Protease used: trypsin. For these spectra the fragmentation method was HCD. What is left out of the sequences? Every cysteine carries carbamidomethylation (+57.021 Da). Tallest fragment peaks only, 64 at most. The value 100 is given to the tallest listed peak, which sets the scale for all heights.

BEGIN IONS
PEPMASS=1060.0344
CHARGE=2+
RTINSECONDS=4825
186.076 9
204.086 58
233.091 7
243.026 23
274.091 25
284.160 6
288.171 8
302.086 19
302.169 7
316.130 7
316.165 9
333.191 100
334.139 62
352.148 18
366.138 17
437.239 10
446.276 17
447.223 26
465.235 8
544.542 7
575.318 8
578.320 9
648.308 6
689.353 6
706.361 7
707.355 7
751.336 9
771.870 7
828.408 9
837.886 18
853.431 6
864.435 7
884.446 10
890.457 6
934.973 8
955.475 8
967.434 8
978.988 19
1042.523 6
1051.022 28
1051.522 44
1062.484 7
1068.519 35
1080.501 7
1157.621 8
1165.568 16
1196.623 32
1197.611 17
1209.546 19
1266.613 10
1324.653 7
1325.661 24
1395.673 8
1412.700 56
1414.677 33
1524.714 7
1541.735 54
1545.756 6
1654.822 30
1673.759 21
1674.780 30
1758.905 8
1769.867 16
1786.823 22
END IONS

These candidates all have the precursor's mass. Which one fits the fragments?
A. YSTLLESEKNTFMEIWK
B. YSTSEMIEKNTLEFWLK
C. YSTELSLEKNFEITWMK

Best fit: A

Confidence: confident, 99%
Fragment ions: 233.091 = b_2-H2O, 284.160 = internal STL-H2O, 302.169 = internal STL, 316.165 = y_2-NH3, 333.191 = y_2, 334.139 = b_3-H2O, 352.148 = b_3, 437.239 = a_4, 446.276 = y_3, 447.223 = b_4-H2O, 465.235 = b_4, 575.318 = y_4, 578.320 = b_5, 689.353 = b_6-H2O, 706.361 = y_5, 707.355 = b_6, 853.431 = y_6, 884.446 = y_14(2+), 934.973 = y_15(2+), 1051.022 = prec-H2O(2+), 1051.522 = b_9, 1068.519 = y_8, 1165.568 = b_10, 1196.623 = y_9, 1266.613 = b_11, 1325.661 = y_10, 1395.673 = b_12-H2O, 1412.700 = y_11, 1524.714 = y_12-NH3, 1541.735 = y_12, 1654.822 = y_13, 1673.759 = b_14, 1786.823 = b_15